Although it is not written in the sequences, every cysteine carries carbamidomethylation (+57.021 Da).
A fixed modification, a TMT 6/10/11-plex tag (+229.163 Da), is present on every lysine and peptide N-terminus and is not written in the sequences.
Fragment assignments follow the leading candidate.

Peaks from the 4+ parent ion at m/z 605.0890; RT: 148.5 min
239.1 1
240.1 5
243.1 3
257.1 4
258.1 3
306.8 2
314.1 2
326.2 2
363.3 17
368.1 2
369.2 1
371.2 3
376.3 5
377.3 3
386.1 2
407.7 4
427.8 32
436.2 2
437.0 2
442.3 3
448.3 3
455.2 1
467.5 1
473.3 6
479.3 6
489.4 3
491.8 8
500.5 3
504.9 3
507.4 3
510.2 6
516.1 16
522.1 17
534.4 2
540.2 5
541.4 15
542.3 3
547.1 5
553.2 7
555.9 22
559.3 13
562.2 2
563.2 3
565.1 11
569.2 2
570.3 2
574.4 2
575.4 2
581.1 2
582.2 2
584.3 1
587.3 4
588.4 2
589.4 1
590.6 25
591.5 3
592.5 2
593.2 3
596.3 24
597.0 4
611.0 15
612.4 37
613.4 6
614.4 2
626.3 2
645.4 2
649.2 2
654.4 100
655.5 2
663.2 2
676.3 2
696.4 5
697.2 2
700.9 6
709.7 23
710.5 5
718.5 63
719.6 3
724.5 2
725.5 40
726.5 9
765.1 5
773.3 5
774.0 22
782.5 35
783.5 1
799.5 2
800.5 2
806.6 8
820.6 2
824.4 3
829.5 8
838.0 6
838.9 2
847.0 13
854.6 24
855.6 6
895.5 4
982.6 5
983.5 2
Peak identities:
540.2 → y4
824.4 → y7 +QGV
895.5 → y8 +A
611.0 → y11^2 +PDI
654.4 → y12^2 +S
718.5 → y13^2 +Q
782.5 → y14^2 +Q
522.1 → y14^3
847.0 → y15^2 +E
565.1 → y15^3
442.3 → b2 +VL
541.4 → b3 +V
612.4 → b4 +A
725.5 → b5 +L
363.3 → b5^2
854.6 → b6 +E
427.8 → b6^2
982.6 → b7 +Q
555.9 → b8^2 +Q
806.6 → y7-H2O
542.3 → b3 isotope
613.4 → b4 isotope
726.5 → b5 isotope
855.6 → b6 isotope
983.5 → b7 isotope
Putative peptide: VLVALEQQSPDIAQGVHLDR - confident, 99%
Molecular formula: C103[13C]4H178N29[15N]O33 | Error: -0.3 ppm | Explained intensity: 60% | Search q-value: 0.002 | From protein: S-adenosylmethionine synthase isoform type-2 (MAT2A, P31153) | Location: 106-125 | Organism: Homo sapiens | Observed mass: 2416.327 Da | Specificity: one end was not made by the enzyme | Stretches of unproven order: V1-L2, P10-I12, Q14-V16, H17-R20

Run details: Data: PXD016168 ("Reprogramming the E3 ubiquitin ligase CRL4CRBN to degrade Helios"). Taxonomy: Homo sapiens. Proteins were digested with trypsin. Data were collected with CID fragmentation on Orbitrap Fusion Lumos. Low-resolution MS/MS; allow 0.5 m/z on fragment masses.